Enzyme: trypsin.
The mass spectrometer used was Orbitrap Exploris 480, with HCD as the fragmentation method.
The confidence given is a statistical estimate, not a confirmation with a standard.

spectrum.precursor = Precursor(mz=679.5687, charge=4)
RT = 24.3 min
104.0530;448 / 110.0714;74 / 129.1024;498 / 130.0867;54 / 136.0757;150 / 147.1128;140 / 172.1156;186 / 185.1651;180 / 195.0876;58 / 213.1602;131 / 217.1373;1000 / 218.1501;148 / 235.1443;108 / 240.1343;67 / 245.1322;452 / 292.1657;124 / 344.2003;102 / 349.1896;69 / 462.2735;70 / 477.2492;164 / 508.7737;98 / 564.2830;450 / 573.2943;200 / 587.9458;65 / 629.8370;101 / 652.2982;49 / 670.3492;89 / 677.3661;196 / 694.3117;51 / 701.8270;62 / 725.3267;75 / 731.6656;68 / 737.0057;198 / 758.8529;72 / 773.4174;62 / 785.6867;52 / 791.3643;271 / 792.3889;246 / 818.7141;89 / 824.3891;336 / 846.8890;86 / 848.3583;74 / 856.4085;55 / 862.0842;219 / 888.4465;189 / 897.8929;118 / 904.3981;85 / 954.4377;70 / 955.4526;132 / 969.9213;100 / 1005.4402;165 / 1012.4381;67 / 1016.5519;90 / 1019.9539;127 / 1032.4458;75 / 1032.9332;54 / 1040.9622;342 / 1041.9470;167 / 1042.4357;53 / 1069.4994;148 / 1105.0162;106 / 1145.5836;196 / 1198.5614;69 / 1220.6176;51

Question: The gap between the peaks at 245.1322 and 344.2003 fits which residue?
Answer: The interval measures 99.0681 and matches valine (V), residue mass 99.0684.

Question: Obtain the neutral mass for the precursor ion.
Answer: The value is 2714.246 Da, the product of (m/z − 1.00728) and 4.

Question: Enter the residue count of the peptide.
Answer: Residue count: 24.

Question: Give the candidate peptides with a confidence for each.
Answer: MLVYKAAMDKDNHENYDLSGAMAK
Match probability: 99%

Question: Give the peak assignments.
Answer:
mz,ion
104.0530,imm M
110.0714,imm H
129.1024,y1-H2O
130.0867,y1-NH3
136.0757,imm Y
147.1128,y1
185.1651,int(LV-CO)
213.1602,int(LV)
217.1373,a2
218.1501,y2
245.1322,b2
292.1657,int(YK)
344.2003,b3
349.1896,y3
462.2735,int(VYKA)
477.2492,y5
564.2830,y6
677.3661,y7
694.3117,y19³⁺
725.3267,y13²⁺
737.0057,y20³⁺
791.3643,y21³⁺
792.3889,y8
824.3891,y22³⁺
846.8890,y15²⁺
862.0842,y23³⁺
904.3981,y16²⁺
955.4526,y9
969.9213,y17²⁺
1005.4402,y18²⁺
1019.9539,b17²⁺
1032.4458,y19-NH3²⁺
1040.9622,y19²⁺
1069.4994,y10
1105.0162,y20²⁺

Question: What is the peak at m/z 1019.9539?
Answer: The annotation at m/z 1019.9539 is b17²⁺, which stands for the first 17 residues (MLVYKAAMDKDNHENYD), charge 2+.